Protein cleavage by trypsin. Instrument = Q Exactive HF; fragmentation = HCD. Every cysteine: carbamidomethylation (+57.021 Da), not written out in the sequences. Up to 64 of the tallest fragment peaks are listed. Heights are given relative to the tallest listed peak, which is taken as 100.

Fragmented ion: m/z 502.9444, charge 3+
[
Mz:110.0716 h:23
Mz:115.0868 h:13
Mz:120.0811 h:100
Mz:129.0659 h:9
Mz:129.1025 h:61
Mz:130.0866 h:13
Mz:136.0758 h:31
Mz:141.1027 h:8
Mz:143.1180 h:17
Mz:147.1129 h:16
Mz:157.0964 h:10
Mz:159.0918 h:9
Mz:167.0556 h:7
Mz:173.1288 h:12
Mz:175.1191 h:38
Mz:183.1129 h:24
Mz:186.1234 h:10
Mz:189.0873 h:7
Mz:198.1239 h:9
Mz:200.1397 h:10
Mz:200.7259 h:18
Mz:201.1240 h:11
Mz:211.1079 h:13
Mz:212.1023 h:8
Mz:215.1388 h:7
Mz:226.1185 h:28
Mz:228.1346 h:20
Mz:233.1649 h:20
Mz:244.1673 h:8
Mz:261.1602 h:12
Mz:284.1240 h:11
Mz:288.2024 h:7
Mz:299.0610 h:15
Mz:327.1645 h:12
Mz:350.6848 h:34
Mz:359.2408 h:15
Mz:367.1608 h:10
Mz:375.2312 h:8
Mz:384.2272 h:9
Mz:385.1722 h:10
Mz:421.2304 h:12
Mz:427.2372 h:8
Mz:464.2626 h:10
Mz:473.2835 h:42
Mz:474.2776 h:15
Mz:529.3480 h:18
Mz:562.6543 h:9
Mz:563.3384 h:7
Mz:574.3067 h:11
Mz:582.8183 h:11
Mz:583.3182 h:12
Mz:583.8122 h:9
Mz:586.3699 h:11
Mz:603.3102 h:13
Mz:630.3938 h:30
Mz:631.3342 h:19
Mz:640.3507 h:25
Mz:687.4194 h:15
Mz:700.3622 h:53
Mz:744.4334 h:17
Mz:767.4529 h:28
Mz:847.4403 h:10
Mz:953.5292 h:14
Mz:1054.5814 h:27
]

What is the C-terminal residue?
That is arginine (R).

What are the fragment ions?
175.1191 y1, 630.3938 y6, 767.4529 y7, 1054.5814 y9, 640.3507 y11^2, 110.0716 imm H, 228.1346 b2, 529.3480 y5, 359.2408 y3, 953.5292 y8, 211.1079 b2-17, 327.1645 internal PQT, 583.3182 y10-18^2 isotope, 582.8183 y10-18^2, 200.1397 a2, 384.2272 y7^2, 159.0918 imm W, 427.2372 y11^3, 288.2024 y2

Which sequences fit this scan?
INPQTWHTGIALR 0.99